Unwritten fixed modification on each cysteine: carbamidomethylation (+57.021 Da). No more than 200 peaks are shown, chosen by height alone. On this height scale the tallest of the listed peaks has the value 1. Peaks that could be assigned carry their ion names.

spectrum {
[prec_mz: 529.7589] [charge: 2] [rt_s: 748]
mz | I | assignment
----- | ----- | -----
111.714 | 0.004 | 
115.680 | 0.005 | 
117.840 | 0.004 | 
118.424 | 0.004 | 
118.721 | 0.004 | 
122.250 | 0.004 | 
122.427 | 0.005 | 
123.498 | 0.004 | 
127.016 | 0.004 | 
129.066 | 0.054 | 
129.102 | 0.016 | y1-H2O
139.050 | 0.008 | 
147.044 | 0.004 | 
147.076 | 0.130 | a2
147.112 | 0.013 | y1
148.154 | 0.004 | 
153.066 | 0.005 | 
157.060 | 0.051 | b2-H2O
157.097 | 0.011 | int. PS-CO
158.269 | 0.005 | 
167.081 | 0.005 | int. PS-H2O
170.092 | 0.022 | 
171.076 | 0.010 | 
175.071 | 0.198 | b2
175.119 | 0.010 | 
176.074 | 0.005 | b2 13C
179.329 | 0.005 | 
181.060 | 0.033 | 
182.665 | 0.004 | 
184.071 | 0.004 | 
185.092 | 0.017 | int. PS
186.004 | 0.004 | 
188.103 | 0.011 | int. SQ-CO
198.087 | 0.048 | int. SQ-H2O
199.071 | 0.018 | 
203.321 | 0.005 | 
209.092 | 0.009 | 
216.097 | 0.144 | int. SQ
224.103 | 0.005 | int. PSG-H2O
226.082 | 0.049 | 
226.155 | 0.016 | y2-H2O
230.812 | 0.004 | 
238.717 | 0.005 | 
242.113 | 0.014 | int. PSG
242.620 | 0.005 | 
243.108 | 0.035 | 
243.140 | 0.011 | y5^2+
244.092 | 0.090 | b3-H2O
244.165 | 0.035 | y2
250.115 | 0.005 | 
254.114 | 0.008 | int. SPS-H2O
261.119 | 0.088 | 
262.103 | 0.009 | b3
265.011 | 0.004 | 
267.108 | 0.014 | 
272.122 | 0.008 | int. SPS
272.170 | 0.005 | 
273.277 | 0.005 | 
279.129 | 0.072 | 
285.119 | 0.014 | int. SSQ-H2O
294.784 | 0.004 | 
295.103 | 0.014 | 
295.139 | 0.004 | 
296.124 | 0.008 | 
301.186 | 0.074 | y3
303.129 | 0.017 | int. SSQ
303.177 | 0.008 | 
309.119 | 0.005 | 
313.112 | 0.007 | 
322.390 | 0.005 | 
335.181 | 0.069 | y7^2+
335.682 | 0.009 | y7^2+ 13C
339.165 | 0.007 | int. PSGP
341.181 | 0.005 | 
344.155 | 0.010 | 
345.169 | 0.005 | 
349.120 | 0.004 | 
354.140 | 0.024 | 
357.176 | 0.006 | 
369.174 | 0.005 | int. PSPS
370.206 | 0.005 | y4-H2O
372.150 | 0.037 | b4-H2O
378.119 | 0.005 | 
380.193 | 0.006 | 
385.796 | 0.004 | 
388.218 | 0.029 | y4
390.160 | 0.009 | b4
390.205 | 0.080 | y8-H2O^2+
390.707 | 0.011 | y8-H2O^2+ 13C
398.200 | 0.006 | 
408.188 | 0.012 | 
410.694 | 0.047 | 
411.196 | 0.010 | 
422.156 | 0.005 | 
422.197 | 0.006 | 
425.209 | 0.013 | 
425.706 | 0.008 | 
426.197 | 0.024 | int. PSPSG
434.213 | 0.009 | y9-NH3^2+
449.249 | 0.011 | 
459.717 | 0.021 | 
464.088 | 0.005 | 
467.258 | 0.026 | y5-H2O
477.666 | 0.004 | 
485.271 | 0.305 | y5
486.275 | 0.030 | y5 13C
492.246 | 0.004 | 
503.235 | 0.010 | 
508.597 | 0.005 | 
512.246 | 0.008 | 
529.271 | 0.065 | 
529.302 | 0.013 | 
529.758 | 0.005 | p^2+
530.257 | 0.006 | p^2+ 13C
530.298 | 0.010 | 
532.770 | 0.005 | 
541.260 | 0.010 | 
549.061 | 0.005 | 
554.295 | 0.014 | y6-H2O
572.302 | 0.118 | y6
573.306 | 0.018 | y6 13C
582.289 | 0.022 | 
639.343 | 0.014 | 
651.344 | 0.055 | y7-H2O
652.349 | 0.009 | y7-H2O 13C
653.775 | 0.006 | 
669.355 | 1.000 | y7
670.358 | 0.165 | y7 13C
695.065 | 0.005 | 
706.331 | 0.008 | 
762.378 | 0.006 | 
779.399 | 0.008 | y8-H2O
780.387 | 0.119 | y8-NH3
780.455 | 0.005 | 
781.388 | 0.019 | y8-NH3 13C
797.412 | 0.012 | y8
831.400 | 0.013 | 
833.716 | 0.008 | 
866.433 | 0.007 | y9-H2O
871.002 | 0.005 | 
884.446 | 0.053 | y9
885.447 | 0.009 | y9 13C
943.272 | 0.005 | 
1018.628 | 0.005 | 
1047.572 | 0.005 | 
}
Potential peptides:
1) SSSQPSPSGPK (99%)
Mods: none | Calculated mass: 1057.5040 Da | Taxon: Homo sapiens | Observed mass: 1057.503 Da | Stretches of unproven order: none

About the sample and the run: The sample derives from Homo sapiens. The sample: clinical group: histologically normal; time: adult; material: ovary; extract: SDS-PAGE gel protein fractionation; method: gel fractionation, LTQ Orbitrap Elite; fraction: 21. Digested with trypsin. The experiment used HCD for fragmentation.